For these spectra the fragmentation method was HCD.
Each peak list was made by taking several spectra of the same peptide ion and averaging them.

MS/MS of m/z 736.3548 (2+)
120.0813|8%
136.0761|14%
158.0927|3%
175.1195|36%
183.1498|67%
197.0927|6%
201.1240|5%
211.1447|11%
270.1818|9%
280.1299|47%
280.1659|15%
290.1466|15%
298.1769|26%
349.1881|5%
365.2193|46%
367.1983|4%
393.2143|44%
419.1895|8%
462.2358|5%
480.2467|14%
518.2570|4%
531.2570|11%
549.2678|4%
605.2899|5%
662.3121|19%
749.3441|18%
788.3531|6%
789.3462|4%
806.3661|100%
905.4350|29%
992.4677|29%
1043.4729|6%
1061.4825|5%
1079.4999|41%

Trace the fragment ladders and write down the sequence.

Precursor m/z 736.3548 at 2+ works out to 1470.695 Da neutral mass.

y ions in order from the C-terminus, measured from water plus a proton (19.018):
y1 175.1195: +156.1017 = R
y2 290.1466: +115.0271 = D
y3 419.1895: +129.0429 = E
y4 518.2570: +99.0675 = V
y5 605.2899: +87.0329 = S
y6 662.3121: +57.0222 = G
y7 749.3441: +87.0320 = S
y8 806.3661: +57.0220 = G
y9 905.4350: +99.0689 = V
y10 992.4677: +87.0327 = S
y11 1079.4999: +87.0322 = S
From the end of the y ladder to the whole peptide (MH+): 392.20 = an unresolved gap

b ladder, read from the N-terminal end, beginning with a proton (1.007):
b? 280.1299: +279.1226 = an unresolved gap
b? 393.2143: +113.0844 = L/I
b? 480.2467: +87.0324 = S

What the steps support is <279.1226>LSSVGSGSVEDR; they leave the rest open. L = Leu or Ile.

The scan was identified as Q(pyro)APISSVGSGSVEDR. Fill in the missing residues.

279.1226 Da is Q(pyro)AP, whose residues add up to 279.122.
Its calculated mass is 1470.695 Da, and the precursor gives 1470.695.

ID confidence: very strong
Peak labels:
175.1195	y1
290.1466	y2
419.1895	y3
518.2570	y4
605.2899	y5
662.3121	y6
749.3441	y7
806.3661	y8
905.4350	y9
992.4677	y10
1079.4999	y11
280.1299	b3
393.2143	b4
480.2467	b5
158.0927	y1-NH3
788.3531	y8-H2O
789.3462	y8-NH3
1061.4825	y11-H2O
462.2358	b5-H2O
549.2678	b6-H2O
365.2193	a4
183.1498	int PI-CO
201.1240	int IS
211.1447	int PI
280.1659	int PIS-H2O
298.1769	int PIS